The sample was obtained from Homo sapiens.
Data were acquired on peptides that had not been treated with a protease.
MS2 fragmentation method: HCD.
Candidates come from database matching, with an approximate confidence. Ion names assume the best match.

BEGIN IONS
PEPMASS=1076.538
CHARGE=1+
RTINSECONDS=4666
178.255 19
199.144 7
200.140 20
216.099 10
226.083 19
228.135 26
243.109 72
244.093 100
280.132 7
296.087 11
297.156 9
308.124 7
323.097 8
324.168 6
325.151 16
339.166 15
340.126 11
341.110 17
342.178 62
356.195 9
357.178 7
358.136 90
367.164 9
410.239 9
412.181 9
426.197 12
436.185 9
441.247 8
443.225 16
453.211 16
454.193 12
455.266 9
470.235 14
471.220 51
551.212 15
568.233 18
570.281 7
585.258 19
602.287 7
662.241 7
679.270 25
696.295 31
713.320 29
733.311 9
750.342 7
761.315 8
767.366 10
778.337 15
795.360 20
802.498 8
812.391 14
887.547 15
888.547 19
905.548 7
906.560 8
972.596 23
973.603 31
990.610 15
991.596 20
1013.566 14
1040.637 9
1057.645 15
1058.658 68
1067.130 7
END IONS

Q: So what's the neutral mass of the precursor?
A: In daltons, 1075.531, from (m/z − 1.00728) × 1.

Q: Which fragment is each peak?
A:
b2 +NE: 244.093
b3 +N: 358.136
b4 +I: 471.220
b5 +N: 585.258
b6 +Q: 713.320
b7 +V: 812.391
b4-H2O: 453.211
b4-NH3: 454.193
b5-NH3: 568.233
b6-NH3: 696.295
b7-NH3: 795.360
a2: 216.099
a4: 443.225
int(ENI-H2O): 339.166
int(NIN): 342.178
int(INQ): 356.195
int(ENI): 357.178
int(NQVV): 441.247
int(NINQ): 470.235

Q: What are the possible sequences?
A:
- NENINQVVF | 0.99

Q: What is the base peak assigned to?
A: Ion b2 is the peak at m/z 244.093: the first 2 residues (NE), charge 1+.

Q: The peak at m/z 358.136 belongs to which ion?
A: m/z 358.136 is identified as b3, representing the first 3 residues (NEN), charge 1+.

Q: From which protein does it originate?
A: Pantothenate kinase 2, mitochondrial (PANK2, Q9BZ23), residues 511 to 519.